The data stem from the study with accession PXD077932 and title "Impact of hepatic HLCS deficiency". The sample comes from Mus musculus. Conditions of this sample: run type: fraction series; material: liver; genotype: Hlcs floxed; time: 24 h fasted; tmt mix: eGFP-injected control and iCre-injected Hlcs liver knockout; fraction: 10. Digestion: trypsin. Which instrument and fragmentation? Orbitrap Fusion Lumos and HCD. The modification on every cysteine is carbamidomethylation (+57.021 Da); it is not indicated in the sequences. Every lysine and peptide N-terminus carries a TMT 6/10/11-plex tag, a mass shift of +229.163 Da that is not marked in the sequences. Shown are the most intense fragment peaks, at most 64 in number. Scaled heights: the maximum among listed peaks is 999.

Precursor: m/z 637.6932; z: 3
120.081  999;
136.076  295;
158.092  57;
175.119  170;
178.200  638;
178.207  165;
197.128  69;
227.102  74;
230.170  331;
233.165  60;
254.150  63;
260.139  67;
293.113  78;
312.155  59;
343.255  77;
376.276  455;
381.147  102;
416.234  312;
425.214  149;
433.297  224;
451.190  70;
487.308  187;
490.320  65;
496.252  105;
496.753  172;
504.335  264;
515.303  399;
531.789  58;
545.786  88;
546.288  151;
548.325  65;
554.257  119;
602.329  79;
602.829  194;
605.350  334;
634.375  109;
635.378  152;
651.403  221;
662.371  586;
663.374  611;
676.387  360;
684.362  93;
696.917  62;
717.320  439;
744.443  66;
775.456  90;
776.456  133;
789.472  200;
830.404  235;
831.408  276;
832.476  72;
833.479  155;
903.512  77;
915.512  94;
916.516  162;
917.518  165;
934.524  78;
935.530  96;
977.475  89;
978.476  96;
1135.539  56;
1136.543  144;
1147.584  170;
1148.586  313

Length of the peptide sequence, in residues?
Peptide length = 12 residues.

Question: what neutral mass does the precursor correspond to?
Neutral mass = 3 × (m/z − 1.00728) = 1910.058 Da.

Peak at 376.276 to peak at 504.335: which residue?
The gap is 128.059, which matches glutamine (Q), residue mass 128.059.

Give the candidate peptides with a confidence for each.
LFDALNEDLFQK
Certainty: confident, 99%
Competing matches: none in contention

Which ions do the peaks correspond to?
mz,ion
376.276,y1 +K
504.335,y2 +Q
651.403,y3 +F
343.255,b1 +L
490.320,b2 +F
605.350,b3 +D
676.387,b4 +A
789.472,b5 +L
903.512,b6 +N
1147.584,b8 +ED
487.308,y2-NH3
634.375,y3-NH3
120.081,F immonium
230.170,cleaved tag

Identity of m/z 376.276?
m/z 376.276, ion y1, the last residue (K), charge 1+.

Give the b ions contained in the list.
b1, b2, b3, b4, b5, b6 and b8.